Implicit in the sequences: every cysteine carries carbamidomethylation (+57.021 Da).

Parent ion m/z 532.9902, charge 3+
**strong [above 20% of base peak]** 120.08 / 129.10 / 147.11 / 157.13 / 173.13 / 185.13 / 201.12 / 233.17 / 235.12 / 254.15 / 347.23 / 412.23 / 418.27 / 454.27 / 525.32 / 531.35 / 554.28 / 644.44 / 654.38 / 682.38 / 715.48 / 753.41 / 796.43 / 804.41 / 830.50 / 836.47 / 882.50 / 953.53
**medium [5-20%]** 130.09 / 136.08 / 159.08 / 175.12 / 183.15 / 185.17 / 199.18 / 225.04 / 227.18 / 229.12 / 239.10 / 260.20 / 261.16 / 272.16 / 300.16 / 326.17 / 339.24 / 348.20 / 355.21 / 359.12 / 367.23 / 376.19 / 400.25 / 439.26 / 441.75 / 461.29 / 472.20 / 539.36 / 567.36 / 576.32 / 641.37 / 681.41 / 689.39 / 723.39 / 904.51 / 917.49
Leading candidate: SIKPIDLDAIIASIK
Confidence: 0.99
PTMs: none | Elemental formula: C73H129N17O22 | Monoisotopic mass: 1595.9498 Da | Explained intensity: 50% | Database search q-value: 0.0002 | Protein's organism: Sordaria macrospora | Measured neutral mass: 1595.949 Da | Order taken from the database: S1-I2, K3-I5
Marked peaks: y(1)-H2O = 129.10, y(1)-NH3 = 130.09, y(1) = 147.11, a(2) = 173.13, b(2) = 201.12, int(IAS-H2O) = 254.15, y(2) = 260.20, int(IAS) = 272.16, int(LDA) = 300.16, int(PID) = 326.17, int(IKP) = 339.24, y(3) = 347.23, y(4)-H2O = 400.25, y(4) = 418.27, int(PIDL) = 439.26, b(8)++ = 441.75, int(KPID) = 454.27, y(5) = 531.35, b(5) = 539.36, int(PIDLD) = 554.28, y(6) = 644.44, b(6) = 654.38, y(7) = 715.48, y(8) = 830.50, b(8) = 882.50, b(9) = 953.53

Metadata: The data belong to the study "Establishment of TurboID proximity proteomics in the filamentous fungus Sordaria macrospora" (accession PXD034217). Sample: Sordaria macrospora. Recorded for this sample: material: mycelium; medium: Sordaria Westergaard's medium with 50 nM biotin and 40 mg/L arginine; time: 4 days growth; treatment: biotin boost 10 µM, 30 min; extract: biotin affinity purification (Strep-Tactin). The enzyme used for digestion was trypsin. What were the spectra measured on? Q Exactive HF. The software merged each recognised isotope cluster into one peak at charge 1.